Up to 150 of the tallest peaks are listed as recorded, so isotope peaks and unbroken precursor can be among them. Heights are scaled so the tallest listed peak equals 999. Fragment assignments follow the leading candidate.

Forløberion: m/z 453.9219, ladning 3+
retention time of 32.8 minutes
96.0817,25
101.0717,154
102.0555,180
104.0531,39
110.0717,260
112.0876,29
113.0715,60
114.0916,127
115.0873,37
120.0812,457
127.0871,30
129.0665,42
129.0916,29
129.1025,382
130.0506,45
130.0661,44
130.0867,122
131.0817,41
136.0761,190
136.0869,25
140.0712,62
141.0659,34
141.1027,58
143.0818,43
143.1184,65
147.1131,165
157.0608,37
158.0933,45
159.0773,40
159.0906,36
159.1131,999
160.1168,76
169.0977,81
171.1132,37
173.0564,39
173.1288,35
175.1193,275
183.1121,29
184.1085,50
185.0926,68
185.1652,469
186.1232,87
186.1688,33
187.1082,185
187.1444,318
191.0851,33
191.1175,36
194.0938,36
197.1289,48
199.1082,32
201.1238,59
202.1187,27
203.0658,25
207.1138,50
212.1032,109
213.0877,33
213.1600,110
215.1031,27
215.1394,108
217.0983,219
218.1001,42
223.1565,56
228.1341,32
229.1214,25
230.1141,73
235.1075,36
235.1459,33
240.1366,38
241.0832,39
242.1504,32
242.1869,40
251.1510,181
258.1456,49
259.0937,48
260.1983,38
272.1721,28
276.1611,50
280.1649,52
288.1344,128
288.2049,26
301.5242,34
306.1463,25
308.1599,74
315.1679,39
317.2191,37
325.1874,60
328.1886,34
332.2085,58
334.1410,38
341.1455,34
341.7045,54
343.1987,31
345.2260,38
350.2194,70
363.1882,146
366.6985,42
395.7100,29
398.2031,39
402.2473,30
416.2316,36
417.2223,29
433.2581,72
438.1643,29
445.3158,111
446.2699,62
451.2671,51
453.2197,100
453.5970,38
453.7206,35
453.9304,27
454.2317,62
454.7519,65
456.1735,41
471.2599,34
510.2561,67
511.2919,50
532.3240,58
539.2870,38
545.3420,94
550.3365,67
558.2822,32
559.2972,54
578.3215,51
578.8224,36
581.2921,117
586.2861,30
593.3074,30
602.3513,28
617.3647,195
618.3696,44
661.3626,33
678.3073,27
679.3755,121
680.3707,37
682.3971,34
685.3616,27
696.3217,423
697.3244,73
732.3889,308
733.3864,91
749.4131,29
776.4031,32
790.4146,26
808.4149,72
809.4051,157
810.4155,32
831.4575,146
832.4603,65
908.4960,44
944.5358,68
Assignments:
m/z 147.1131: y1
m/z 260.1983: y2
m/z 445.3158: y3
m/z 223.1565: y3 2+
m/z 617.3647: y5
m/z 732.3889: y6
m/z 366.6985: y6 2+
m/z 831.4575: y7
m/z 416.2316: y7 2+
m/z 944.5358: y8
m/z 187.1082: b2
m/z 315.1679: b3
m/z 129.1025: y1-H2O
m/z 130.0867: y1-NH3
m/z 242.1869: y2-H2O
m/z 578.3215: y10-H2O 2+
m/z 169.0977: b2-H2O
m/z 398.2031: b4-H2O
m/z 511.2919: b5-H2O
m/z 159.1131: a2
m/z 325.1874: internal QTL-H2O
m/z 328.1886: internal LVD
m/z 343.1987: internal QTL
m/z 471.2599: internal GDK[+57.0215]L
m/z 101.0717: Imm-Q
m/z 160.1168: a2 M+1
m/z 578.8224: y10-H2O 2+ M+1
m/z 618.3696: y5 M+1
m/z 733.3864: y6 M+1
m/z 832.4603: y7 M+1
Candidate peptides:
#1 SVQTLVDGDK[+57.0215]LK (0.75)

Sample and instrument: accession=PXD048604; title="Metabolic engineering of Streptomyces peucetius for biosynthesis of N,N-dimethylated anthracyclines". In terms of species, the sample is from Streptomyces peucetius subsp. caesius. Proteolysis: trypsin. Data were collected with HCD fragmentation on Q Exactive HF.